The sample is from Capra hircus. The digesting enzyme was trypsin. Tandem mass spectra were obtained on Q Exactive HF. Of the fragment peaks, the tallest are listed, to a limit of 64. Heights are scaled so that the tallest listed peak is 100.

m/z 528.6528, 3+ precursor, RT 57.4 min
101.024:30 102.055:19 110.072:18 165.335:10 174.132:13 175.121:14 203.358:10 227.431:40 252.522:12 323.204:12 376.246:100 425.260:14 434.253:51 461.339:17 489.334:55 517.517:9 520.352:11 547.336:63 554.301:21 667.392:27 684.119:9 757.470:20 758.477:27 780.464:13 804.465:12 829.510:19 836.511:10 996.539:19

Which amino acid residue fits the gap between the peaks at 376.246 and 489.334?
The spacing of 113.088 matches leucine or isoleucine (L/I), whose residue mass is 113.084.

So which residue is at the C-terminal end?
Arginine, i.e. R.

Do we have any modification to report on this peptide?
Yes, it carries an iTRAQ 8-plex tag on the N-terminus.

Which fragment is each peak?
175.121: y1 +R | 425.260: y3 +HL | 554.301: y4 +E | 667.392: y5 +L | 780.464: y6 +L | 996.539: y8 +SE | 376.246: b1 +[iTRAQ8plex]-A | 489.334: b2 +L | 804.465: b5 +VSE | 461.339: a2 | 102.055: imm. E | 110.072: imm. H

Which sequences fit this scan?
1. [iTRAQ8plex]-ALVSELLEHLR - very high, 99%

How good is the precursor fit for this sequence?
The expected m/z is 528.6523, making the error +1.0 ppm.

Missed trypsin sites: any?
None were missed.